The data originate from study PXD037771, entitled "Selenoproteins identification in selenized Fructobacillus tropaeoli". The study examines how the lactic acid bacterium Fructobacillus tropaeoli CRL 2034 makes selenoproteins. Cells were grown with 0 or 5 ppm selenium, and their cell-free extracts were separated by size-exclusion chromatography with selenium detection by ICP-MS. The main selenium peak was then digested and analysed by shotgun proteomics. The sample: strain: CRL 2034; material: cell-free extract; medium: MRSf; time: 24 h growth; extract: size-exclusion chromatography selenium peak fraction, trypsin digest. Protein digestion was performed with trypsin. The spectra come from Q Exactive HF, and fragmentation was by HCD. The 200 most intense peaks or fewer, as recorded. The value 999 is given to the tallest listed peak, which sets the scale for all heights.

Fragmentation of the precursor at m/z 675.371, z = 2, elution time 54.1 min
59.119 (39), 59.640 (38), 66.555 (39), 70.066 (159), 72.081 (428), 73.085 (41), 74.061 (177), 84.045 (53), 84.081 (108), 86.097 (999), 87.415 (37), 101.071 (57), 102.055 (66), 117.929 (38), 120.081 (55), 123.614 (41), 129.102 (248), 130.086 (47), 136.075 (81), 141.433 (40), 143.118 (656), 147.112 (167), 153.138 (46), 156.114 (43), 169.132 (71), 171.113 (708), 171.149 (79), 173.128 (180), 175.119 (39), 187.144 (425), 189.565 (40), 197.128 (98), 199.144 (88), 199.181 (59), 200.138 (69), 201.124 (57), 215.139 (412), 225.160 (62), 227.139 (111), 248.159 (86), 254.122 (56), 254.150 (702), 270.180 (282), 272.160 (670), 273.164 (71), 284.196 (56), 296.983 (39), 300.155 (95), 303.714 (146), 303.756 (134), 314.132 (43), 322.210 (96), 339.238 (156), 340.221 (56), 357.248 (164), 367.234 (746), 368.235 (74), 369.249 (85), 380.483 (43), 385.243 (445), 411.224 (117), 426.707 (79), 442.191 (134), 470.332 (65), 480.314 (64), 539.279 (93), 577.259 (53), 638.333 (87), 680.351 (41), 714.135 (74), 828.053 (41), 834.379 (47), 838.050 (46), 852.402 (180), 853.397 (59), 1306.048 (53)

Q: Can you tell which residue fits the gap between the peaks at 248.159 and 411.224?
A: The distance between the peaks is 163.065, which fits the residue mass of tyrosine (Y), 163.063.

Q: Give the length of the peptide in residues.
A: Peptide length = 13 residues.

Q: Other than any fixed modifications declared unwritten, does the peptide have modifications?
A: No modification to report.

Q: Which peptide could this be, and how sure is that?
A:
1) GITILPSEGAYTK [0.99]

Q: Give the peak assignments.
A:
* 147.112 = y1
* 248.159 = y2
* 411.224 = y3
* 539.279 = y5
* 852.402 = y8
* 426.707 = y8^2
* 171.113 = b2
* 272.160 = b3
* 385.243 = b4
* 129.102 = y1-18
* 130.086 = y1-17
* 254.150 = b3-18
* 367.234 = b4-18
* 480.314 = b5-18
* 143.118 = a2
* 357.248 = a4
* 187.144 = int IT-28
* 197.128 = int IT-18
* 215.139 = int IT
* 314.132 = int PSE
* 442.191 = int PSEGA
* 70.066 = Imm-P
* 74.061 = Imm-T
* 84.045 = Imm-E-18
* 84.081 = Imm-K-17
* 86.097 = Imm-L/I
* 102.055 = Imm-E
* 136.075 = Imm-Y
* 273.164 = b3 iso1
* 368.235 = b4-18 iso1